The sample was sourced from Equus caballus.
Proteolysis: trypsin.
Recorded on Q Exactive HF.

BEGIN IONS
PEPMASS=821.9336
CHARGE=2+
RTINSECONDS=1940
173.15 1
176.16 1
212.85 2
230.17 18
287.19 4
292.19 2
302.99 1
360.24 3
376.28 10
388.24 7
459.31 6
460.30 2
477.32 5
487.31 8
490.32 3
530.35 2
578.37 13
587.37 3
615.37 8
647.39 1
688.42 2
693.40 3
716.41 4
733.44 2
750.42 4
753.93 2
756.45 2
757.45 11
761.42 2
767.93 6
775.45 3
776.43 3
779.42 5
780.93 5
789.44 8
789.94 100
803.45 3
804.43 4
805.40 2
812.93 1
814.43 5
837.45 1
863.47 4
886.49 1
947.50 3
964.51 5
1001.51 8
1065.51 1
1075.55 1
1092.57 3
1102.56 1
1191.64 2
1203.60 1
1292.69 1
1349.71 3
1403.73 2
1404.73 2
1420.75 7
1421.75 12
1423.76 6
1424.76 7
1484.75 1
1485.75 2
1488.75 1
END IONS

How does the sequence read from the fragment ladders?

Precursor m/z 821.9336 at 2+ works out to 1641.853 Da neutral mass.

y ladder (C-terminus first), start = water + proton (19.018):
y1 376.28: +357.26 = K(+229.16)
y2 477.32: +101.04 = T
y3 578.37: +101.05 = T
y4 693.40: +115.03 = D
Remainder from the last y ion to MH+: 949.46 = an unassigned stretch

Reading the b ions from the N-terminus, with a proton (1.007) as the start:
b1 287.19: +286.18 = G with the terminal +229.16
b2 388.24: +101.05 = T
b3 487.31: +99.07 = V
b4 615.37: +128.06 = Q
b5 716.41: +101.04 = T
b6 803.45: +87.04 = S
b8 1065.51: +262.06 = a gap that could be D + M(+15.99)
What remains between the final b ion and the whole peptide (MH+, less water)? 559.34 = an unassigned stretch

From b 803.45, y 693.40 and the neutral mass: 147.02 = M(+15.99)

matched_peptide = (tmt)-GTVQTSM(ox)DTTK(tmt); calculated_mass = 1641.865 Da.

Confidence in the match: very strong
Annotation: cleaved tag 230.17, b1 287.19, a2 360.24, y1 376.28, b2 388.24, a3 459.31, y2-NH3 460.30, y2 477.32, b3 487.31, y3 578.37, a4 587.37, b4 615.37, a5 688.42, y4 693.40, b5 716.41, a6 775.45, y5-CH4SO 776.43, precursor-CH4SO^2 789.94, b6 803.45, precursor-H2O^2 812.93, y6-CH4SO 863.47, b7-CH4SO 886.49, y7-CH4SO 964.51, b8-CH4SO 1001.51, b8 1065.51, y8-CH4SO 1092.57, b9-CH4SO 1102.56, y9-CH4SO 1191.64, b10-CH4SO 1203.60, y10-CH4SO 1292.69